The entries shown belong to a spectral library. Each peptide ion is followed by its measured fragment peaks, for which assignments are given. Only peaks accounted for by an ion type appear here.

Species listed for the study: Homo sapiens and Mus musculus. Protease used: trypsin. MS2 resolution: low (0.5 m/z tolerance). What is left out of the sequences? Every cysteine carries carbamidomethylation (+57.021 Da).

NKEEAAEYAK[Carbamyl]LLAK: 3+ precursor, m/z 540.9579
[
200.13;4 [y2-H2O]
218.08;20 [y2]
322.20;7 [b6++]
331.35;9 [y3]
343.91;6 [y6++]
386.80;14 [b7++]
425.36;24 [y7++]
444.31;9 [y4]
468.30;24 [b8++]
503.88;25 [b9++]
589.45;15 [b10++]
615.50;17 [y5]
645.99;24 [b11++]
686.53;18 [y6]
702.59;100 [b12++]
738.06;42 [b13++]
772.39;22 [b7]
773.44;13 [b7 M+1]
832.50;5 [y7-NH3]
849.52;12 [y7]
850.49;4 [y7 M+1]
935.41;4 [b8]
936.55;3 [b8 M+1]
]
Probability: 0.90